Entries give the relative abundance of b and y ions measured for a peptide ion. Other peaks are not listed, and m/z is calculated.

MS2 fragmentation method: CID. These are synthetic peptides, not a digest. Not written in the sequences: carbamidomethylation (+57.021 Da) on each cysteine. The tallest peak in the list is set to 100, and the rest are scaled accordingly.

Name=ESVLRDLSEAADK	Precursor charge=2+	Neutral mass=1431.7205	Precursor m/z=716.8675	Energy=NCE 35
MZ | Relative | ion
:--- | :--- | :---
217.082 | 2 | b2
262.140 | 23 | y2
316.150 | 3 | b3
333.177 | 21 | y3
350.685 | 2 | b6²⁺
367.190 | 2 | y7²⁺
404.214 | 41 | y4
407.227 | 2 | b7²⁺
429.234 | 8 | b4
450.743 | 2 | b8²⁺
502.754 | 3 | y9²⁺
515.264 | 11 | b9²⁺
533.257 | 12 | y5
550.783 | 9 | b10²⁺
559.296 | 9 | y10²⁺
585.336 | 22 | b5
586.301 | 12 | b11²⁺
608.830 | 14 | y11²⁺
620.289 | 24 | y6
643.815 | 12 | b12²⁺
652.346 | 100 | y12²⁺
700.362 | 50 | b6
733.373 | 27 | y7
813.446 | 26 | b7
848.400 | 23 | y8
900.479 | 26 | b8
1004.501 | 8 | y9
1029.521 | 72 | b9
1100.558 | 47 | b10
1117.585 | 7 | y10
1171.595 | 66 | b11
1216.653 | 2 | y11
1286.622 | 91 | b12
1303.685 | 3 | y12
$$$$

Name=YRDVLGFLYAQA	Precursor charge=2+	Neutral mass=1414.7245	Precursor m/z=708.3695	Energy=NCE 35
MZ | Relative | ion
:--- | :--- | :---
218.114 | 5 | y2
289.151 | 9 | y3
320.172 | 2 | b2
435.199 | 5 | b3
452.214 | 15 | y4
482.766 | 3 | b8²⁺
534.267 | 11 | b4
564.298 | 14 | b9²⁺
565.298 | 28 | y5
599.816 | 22 | b10²⁺
626.838 | 23 | y11²⁺
647.351 | 32 | b5
663.846 | 100 | b11²⁺
769.388 | 17 | y7
851.441 | 53 | b7
882.472 | 9 | y8
964.525 | 61 | b8
1096.567 | 2 | y10
1127.588 | 45 | b9
1198.625 | 37 | b10
$$$$

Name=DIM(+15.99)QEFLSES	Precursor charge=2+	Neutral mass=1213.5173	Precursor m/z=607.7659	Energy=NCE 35
MZ | Relative | ion
:--- | :--- | :---
229.118 | 11 | b2
235.092 | 7 | y2
322.124 | 30 | y3
376.154 | 15 | b3
435.209 | 59 | y4
504.212 | 15 | b4
582.277 | 85 | y5
633.255 | 78 | b5
711.320 | 15 | y6
780.323 | 100 | b6
839.378 | 7 | y7
893.407 | 89 | b7
980.439 | 30 | b8
986.414 | 7 | y8
1109.482 | 11 | b9
$$$$

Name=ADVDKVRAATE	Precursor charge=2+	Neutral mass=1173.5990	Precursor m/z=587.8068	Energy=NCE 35
MZ | Relative | ion
:--- | :--- | :---
187.071 | 4 | b2
249.108 | 10 | y2
286.140 | 5 | b3
320.145 | 2 | y3
387.727 | 9 | y7²⁺
391.182 | 1 | y4
401.167 | 11 | b4
428.238 | 4 | b8²⁺
445.241 | 12 | y8²⁺
463.756 | 10 | b9²⁺
494.775 | 100 | y9²⁺
514.280 | 20 | b10²⁺
529.262 | 11 | b5
547.283 | 29 | y5
552.288 | 26 | y10²⁺
628.330 | 13 | b6
646.352 | 46 | y6
774.447 | 29 | y7
784.431 | 8 | b7
855.468 | 5 | b8
889.474 | 20 | y8
926.505 | 14 | b9
988.542 | 3 | y9
1027.553 | 2 | b10
$$$$

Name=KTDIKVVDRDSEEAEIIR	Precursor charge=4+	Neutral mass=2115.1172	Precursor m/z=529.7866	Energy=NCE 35
MZ | Relative | ion
:--- | :--- | :---
175.119 | 3 | y1
288.203 | 4 | y2
301.187 | 2 | y5²⁺
345.177 | 15 | b3
392.750 | 2 | b7²⁺
401.287 | 7 | y3
430.230 | 1 | y7²⁺
458.261 | 2 | b4
462.912 | 2 | b12³⁺
473.746 | 1 | y8²⁺
477.907 | 1 | y12³⁺
505.926 | 5 | b13³⁺
510.930 | 5 | y13³⁺
553.628 | 3 | y14³⁺
572.620 | 3 | b15³⁺
585.828 | 5 | b10²⁺
586.356 | 5 | b5
591.323 | 100 | y15³⁺
601.367 | 6 | y5
609.310 | 2 | y10²⁺
610.314 | 2 | b16³⁺
629.344 | 2 | b11²⁺
663.348 | 29 | y17³⁺
666.823 | 10 | y11²⁺
685.424 | 2 | b6
693.865 | 2 | b12²⁺
716.357 | 14 | y12²⁺
730.409 | 4 | y6
758.386 | 2 | b13²⁺
765.892 | 20 | y13²⁺
793.905 | 3 | b14²⁺
858.426 | 2 | b15²⁺
$$$$

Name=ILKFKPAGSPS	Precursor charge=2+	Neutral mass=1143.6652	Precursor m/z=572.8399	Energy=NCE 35
MZ | Relative | ion
:--- | :--- | :---
203.103 | 22 | y2
227.175 | 7 | b2
290.135 | 3 | y3
347.156 | 1 | y4
355.270 | 7 | b3
418.193 | 2 | y5
428.276 | 3 | b8²⁺
459.756 | 100 | y9²⁺
471.792 | 10 | b9²⁺
502.339 | 29 | b4
515.246 | 35 | y6
516.298 | 40 | y10²⁺
520.319 | 59 | b10²⁺
630.434 | 11 | b5
643.341 | 21 | y7
727.487 | 3 | b6
790.409 | 77 | y8
798.524 | 7 | b7
855.545 | 6 | b8
918.504 | 46 | y9
942.577 | 53 | b9
1031.588 | 3 | y10
$$$$

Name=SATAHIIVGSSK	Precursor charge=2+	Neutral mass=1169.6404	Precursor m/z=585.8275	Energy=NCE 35
MZ | Relative | ion
:--- | :--- | :---
234.145 | 8 | y2
260.124 | 9 | b3
295.679 | 3 | y6²⁺
321.177 | 9 | y3
331.161 | 5 | b4
378.198 | 44 | y4
420.751 | 61 | y8²⁺
456.269 | 33 | y9²⁺
468.220 | 42 | b5
469.259 | 7 | b10²⁺
477.267 | 42 | y5
506.793 | 100 | y10²⁺
512.775 | 2 | b11²⁺
542.311 | 11 | y11²⁺
581.304 | 9 | b6
590.351 | 16 | y6
694.388 | 35 | b7
703.435 | 90 | y7
793.457 | 35 | b8
840.494 | 89 | y8
850.478 | 11 | b9
911.531 | 27 | y9
937.510 | 9 | b10
1012.579 | 16 | y10
1024.542 | 3 | b11
$$$$

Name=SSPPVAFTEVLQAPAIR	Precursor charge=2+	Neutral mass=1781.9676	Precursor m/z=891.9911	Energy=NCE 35
MZ | Relative | ion
:--- | :--- | :---
456.293 | 100 | y4
527.330 | 85 | y5
539.282 | 8 | b6
655.389 | 62 | y6
686.351 | 15 | b7
768.473 | 54 | y7
787.398 | 8 | b8
867.541 | 31 | y8
916.441 | 8 | b9
996.584 | 23 | y9
1015.509 | 31 | b10
1097.631 | 46 | y10
1128.594 | 23 | b11
1244.700 | 46 | y11
1256.652 | 38 | b12
1315.737 | 23 | y12
1327.689 | 62 | b13
1511.858 | 8 | y14
1608.863 | 8 | b16
$$$$